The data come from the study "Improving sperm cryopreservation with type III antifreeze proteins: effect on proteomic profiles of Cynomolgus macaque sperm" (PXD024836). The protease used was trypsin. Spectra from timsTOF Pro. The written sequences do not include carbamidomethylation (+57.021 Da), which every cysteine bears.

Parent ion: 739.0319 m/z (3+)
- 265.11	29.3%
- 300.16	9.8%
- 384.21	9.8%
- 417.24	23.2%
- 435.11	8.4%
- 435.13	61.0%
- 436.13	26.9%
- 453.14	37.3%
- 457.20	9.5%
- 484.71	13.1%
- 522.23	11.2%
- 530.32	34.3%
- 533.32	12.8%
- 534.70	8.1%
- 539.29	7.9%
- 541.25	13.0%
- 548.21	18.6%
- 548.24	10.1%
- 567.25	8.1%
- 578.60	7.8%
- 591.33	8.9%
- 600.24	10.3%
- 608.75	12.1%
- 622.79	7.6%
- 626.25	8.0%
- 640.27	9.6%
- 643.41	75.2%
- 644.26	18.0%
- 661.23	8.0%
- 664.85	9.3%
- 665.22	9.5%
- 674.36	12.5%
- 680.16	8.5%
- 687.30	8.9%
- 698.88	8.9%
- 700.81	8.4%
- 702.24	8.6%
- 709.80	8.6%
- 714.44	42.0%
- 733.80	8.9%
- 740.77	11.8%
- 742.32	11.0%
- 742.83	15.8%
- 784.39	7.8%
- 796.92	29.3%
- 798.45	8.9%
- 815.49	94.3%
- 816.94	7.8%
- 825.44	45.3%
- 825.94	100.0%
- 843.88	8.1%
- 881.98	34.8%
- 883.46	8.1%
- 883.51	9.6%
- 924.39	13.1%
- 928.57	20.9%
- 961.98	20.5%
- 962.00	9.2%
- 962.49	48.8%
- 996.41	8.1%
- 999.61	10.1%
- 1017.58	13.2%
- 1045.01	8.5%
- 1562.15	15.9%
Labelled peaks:
m/z 417.24: y4
m/z 530.32: y5
m/z 643.41: y6
m/z 714.44: y7
m/z 815.49: y8
m/z 928.57: y9
m/z 999.61: y10
m/z 796.92: y15++
m/z 825.44: y16++
m/z 881.98: y17++
m/z 962.00: y18++
m/z 453.14: b3
m/z 608.75: b10++
m/z 644.26: b11++
m/z 700.81: b12++
m/z 816.94: y16-NH3++
m/z 435.13: b3-H2O
m/z 548.21: b4-H2O
m/z 742.32: b13-H2O++
m/z 961.98: b18-H2O++
m/z 265.11: a2
Proposed peptides:
1) EYCLGPTHEEAITALIAAQK - very high, 99%
Mods: only the fixed ones | Theoretical neutral mass: 2214.0991 Da | Error: -11.4 ppm | Explained intensity: 53% | Order not shown by the fragments: E1-Y2, P6-E10, A17-K20